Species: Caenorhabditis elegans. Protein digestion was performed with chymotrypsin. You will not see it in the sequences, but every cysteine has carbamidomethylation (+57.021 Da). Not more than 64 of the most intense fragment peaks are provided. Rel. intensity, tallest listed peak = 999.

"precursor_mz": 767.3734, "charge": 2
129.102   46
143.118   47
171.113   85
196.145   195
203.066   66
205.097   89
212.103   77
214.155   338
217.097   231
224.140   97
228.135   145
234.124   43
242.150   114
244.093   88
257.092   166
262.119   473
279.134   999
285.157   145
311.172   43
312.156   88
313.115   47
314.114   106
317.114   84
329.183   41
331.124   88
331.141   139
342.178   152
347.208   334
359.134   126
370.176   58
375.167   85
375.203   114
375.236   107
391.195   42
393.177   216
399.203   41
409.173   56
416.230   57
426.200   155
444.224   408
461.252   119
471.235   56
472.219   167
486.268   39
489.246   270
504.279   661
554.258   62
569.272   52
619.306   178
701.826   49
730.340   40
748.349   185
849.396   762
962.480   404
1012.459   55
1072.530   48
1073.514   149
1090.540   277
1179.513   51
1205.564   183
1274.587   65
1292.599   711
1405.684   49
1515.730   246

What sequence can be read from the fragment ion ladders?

The precursor appears at m/z 767.3734 with charge 2+; its neutral mass is 1532.732 Da.

y series, C-terminal end first, starting from the mass of water plus a proton (19.018):
y(n) 375.236: +356.218 = a stretch that the mass alone does not identify
y(n) 504.279: +129.043 = E
y(n) 619.306: +115.027 = D
y(n) 748.349: +129.043 = E
y(n) 849.396: +101.047 = T
y(n) 962.480: +113.084 = L/I
y(n) 1090.540: +128.060 = Q
y(n) 1205.564: +115.024 = D
y(n) 1292.599: +87.035 = S
y(n) 1405.684: +113.085 = L/I
End of the y ladder to MH+: 128.06 = Q

The b series is read from the N-terminus and starts from a proton (1.007):
b2 242.150: +241.143 = a gap consistent with L/I + Q
b3 329.183: +87.033 = S

That gives QLSDQLTEDE<gap 356.218>; these steps do not settle the rest. L stands for leucine or isoleucine, which have the same mass.

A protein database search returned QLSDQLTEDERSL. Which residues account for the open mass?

RSL weighs 356.217, for the gap of 356.218.
Total: 1532.732 Da calculated, 1532.732 Da from the precursor.

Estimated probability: 99%
Fragment ions:
| m/z | ion |
|---|---|
| 375.24 | y3 |
| 504.28 | y4 |
| 619.31 | y5 |
| 748.35 | y6 |
| 849.40 | y7 |
| 962.48 | y8 |
| 1090.54 | y9 |
| 1205.56 | y10 |
| 1292.60 | y11 |
| 1405.68 | y12 |
| 242.15 | b2 |
| 329.18 | b3 |
| 701.83 | b12++ |
| 486.27 | y4-H2O |
| 730.34 | y6-H2O |
| 1072.53 | y9-H2O |
| 1073.51 | y9-NH3 |
| 1274.59 | y11-H2O |
| 224.14 | b2-H2O |
| 311.17 | b3-H2O |
| 312.16 | b3-NH3 |
| 426.20 | b4-H2O |
| 554.26 | b5-H2O |
| 1012.46 | b9-H2O |
| 214.16 | a2 |
| 203.07 | internal SD |
| 244.09 | internal DQ |
| 313.12 | internal SDQ-H2O |
| 331.12 | internal SDQ |